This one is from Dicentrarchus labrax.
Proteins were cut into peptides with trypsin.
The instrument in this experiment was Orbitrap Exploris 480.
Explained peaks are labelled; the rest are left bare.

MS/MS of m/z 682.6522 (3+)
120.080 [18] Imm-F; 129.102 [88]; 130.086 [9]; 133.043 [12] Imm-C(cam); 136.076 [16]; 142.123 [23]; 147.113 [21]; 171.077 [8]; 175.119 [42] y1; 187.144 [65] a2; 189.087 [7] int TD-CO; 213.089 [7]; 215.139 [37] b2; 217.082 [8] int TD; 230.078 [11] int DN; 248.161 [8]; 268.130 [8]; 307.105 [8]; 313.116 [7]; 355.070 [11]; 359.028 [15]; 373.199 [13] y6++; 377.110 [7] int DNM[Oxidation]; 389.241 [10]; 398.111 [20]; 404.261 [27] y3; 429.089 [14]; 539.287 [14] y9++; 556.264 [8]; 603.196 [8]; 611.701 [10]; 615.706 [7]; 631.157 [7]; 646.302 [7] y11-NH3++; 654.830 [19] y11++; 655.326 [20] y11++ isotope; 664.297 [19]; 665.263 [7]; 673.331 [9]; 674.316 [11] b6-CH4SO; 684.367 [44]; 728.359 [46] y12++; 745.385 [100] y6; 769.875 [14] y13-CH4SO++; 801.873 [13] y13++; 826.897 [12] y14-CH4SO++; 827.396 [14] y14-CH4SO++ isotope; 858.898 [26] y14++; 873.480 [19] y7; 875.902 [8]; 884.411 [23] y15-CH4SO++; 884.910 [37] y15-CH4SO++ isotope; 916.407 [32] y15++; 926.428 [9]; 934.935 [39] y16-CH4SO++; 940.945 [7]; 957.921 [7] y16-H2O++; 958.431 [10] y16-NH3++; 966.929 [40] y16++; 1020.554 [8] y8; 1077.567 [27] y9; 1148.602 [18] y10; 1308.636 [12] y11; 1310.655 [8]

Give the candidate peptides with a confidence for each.
  ITDNM[Oxidation]FC[Carbamidomethyl]AGFKPEDTKR: 0.99

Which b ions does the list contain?
b2.

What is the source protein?
Prothrombin (f2, A0A8C4GZK5), residues 537 to 553.

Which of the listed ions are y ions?
y1, y3, y6, y7, y8, y9, y10, y11, y12, y13, y14, y15 and y16.

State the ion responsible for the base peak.
The ion y6 gives the peak at m/z 745.385; it corresponds to the last 6 residues (PEDTKR), charge 1+.